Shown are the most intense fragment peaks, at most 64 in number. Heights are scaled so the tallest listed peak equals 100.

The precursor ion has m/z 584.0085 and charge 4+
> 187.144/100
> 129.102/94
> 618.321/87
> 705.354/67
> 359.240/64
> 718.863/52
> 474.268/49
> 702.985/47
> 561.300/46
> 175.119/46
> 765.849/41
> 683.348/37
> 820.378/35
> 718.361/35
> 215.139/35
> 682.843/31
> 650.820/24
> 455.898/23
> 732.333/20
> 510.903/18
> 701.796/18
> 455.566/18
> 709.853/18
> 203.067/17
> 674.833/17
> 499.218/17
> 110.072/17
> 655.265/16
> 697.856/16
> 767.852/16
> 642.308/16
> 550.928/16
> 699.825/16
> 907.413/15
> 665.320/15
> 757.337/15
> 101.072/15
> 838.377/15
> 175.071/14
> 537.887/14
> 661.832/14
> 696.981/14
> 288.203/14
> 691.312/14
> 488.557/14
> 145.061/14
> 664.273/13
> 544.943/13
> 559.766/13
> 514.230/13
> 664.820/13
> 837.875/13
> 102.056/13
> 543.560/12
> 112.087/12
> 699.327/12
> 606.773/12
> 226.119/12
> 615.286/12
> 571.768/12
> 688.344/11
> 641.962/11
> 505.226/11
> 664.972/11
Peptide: KNSSRDS(+79.97)GRGDSVSDSGSDALR (60%); KNSS(+79.97)RDSGRGDSVSDSGSDALR (15%); KNS(+79.97)SRDSGRGDSVSDSGSDALR (15%)
Taxon: Homo sapiens
Ions assigned, assuming the first: 175.119 y1; 288.203 y2; 359.240 y3; 474.268 y4; 561.300 y5; 618.321 y6; 705.354 y7; 820.378 y8; 907.413 y9; 688.344 b6; 664.273 b12^2+; 543.560 b15^3+; 226.119 b2-NH3; 571.768 b11-H3PO4^2+; 615.286 b12-H3PO4^2+; 655.265 b12-H2O^2+; 664.820 b13-H3PO4^2+; 765.849 b15-H3PO4^2+; 837.875 b17-H3PO4^2+; 112.087 immonium R-NH3; 665.320 b13-H3PO4^2+ isotope; 838.377 b17-H3PO4^2+ isotope

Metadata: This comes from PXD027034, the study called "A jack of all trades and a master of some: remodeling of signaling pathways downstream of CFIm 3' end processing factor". Taxon: Homo sapiens. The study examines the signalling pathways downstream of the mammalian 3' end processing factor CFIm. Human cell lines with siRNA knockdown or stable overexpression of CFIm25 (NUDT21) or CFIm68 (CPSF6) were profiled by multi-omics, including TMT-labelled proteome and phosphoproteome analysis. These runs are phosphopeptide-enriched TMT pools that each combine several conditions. Experimental condition: material: cultured cells (cell line). Tandem mass spectra were obtained on Q Exactive HF.